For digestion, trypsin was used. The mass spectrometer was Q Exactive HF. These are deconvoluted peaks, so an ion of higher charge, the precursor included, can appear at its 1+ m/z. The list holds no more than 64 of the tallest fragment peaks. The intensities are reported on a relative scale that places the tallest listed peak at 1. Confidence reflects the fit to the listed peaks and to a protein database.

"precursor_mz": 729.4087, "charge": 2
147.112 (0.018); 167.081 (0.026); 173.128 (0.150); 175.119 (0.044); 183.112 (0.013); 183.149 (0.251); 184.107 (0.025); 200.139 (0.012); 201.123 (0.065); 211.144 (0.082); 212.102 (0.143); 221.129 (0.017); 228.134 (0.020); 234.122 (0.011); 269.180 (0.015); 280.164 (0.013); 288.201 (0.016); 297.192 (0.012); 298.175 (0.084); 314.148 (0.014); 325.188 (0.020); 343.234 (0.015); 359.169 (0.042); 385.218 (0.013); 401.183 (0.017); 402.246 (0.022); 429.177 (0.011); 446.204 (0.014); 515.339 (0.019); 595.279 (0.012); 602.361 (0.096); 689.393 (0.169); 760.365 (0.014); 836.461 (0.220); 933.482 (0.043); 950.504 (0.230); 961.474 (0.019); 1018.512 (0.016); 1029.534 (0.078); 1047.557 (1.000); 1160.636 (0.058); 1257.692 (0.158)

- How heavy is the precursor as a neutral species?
  1456.803 Da, the result of (m/z minus 1.00728) times 2.

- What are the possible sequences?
  1. SLPLPNFSSLNLR, 99%

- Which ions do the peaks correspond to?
  1047.557 y9
183.149 int(LP-CO)
950.504 y8
836.461 y7
689.393 y6
1257.692 y11
173.128 a2
212.102 int(PN)
602.361 y5
298.175 b3
211.144 int(LP)
201.123 b2
1160.636 y10
175.119 y1
933.482 y8-NH3
359.169 int(PNF)
184.107 int(PN-CO)
402.246 y3
228.134 int(LN)
325.188 int(LPN)
288.201 y2
446.204 int(PNFS)
385.218 y3-NH3
280.164 b3-H2O
183.112 b2-H2O
200.139 int(LN-CO)

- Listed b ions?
  b2 and b3.